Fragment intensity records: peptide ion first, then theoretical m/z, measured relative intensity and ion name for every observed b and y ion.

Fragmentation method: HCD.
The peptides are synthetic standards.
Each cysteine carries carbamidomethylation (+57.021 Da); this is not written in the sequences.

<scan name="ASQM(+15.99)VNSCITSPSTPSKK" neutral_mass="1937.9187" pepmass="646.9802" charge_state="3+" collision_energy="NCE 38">
<mass>147.11 159.08 230.15 275.21 287.14 362.24 372.72 416.23 434.17 459.29 533.24 560.34 646.83 647.28 647.37 703.85 734.31 744.43 831.46 894.34 932.50 1045.59 1205.62 1292.65 1406.69</mass>
<h>10 9 1 10 9 9 28 5 19 100 15 18 2 6 21 4 7 94 50 4 65 13 4 4 1</h>
<annotation>"y1" "b2" "y4++" "y2" "b3" "y3" "y7++" "y8++" "b4" "y4" "b5" "y5" "y12++" "b6" "y6" "y13++" "b7" "y7" "y8" "b8" "y9" "y10" "y11" "y12" "y13"</annotation>
</scan>

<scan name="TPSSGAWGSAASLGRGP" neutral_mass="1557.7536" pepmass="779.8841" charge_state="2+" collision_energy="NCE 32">
<mass>116.07 173.09 199.11 286.14 329.19 373.17 386.21 430.19 499.30 501.23 529.77 586.33 657.37 680.83 687.31 693.84 722.35 728.40 729.36 744.33 815.44 831.36 872.46 1058.54 1129.57 1186.60 1273.63 1360.66</mass>
<h>2 4 24 9 2 6 17 7 8 19 2 16 20 2 9 3 2 18 44 5 22 3 100 73 18 33 21 24</h>
<annotation>"y1" "y2" "b2" "b3" "y3" "b4" "y4" "b5" "y5" "b6" "y11++" "y6" "y7" "y15++" "b7" "b15++" "b16++" "y8" "y16++" "b8" "y9" "b9" "y10" "y11" "y12" "y13" "y14" "y15"</annotation>
</scan>

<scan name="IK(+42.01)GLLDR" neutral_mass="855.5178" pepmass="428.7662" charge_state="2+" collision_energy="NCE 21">
<mass>175.12 284.20 290.15 341.22 372.22 403.23 454.30 516.31 573.34 682.41 743.44</mass>
<h>5 38 2 5 20 6 3 4 100 2 25</h>
<annotation>"y1" "b2" "y2" "b3" "y6++" "y3" "b4" "y4" "y5" "b6" "y6"</annotation>
</scan>